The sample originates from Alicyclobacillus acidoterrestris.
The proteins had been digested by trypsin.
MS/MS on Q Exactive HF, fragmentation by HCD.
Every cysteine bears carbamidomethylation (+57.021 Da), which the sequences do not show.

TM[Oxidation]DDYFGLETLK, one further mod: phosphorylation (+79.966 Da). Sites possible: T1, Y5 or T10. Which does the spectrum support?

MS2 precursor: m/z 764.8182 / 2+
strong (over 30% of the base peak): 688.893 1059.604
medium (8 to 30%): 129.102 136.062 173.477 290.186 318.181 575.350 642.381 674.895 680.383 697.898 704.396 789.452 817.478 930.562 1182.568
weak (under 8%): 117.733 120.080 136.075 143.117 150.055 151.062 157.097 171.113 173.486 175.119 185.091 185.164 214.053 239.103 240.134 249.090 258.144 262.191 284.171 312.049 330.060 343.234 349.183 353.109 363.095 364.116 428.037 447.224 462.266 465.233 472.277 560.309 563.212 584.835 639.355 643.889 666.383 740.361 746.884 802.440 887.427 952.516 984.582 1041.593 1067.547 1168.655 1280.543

The site turns out to be T10: TM[Oxidation]DDYFGLET[Phospho]LK. Agreement with y6 at 740.361 and y7 at 887.427 is found for T10 but not for Y5. Checked against b2 at 249.090, y6 at 740.361 and y7 at 887.427: T10 fits, no fit for T1.

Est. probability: 0.99
Marked peaks:
- 1182.57: y10-H3PO4
- 642.38: y6-H3PO4
- 789.45: y7-H3PO4
- 129.10: y1-H2O
- 740.36: y6
- 120.08: immonium F
- 343.23: y3-H3PO4
- 249.09: b2
- 952.52: y8-H3PO4
- 472.28: y4-H3PO4
- 887.43: y7
- 1067.55: y9-H3PO4
- 136.08: immonium Y
- 1280.54: y10
- 185.09: b2-CH4SO
- 364.12: b3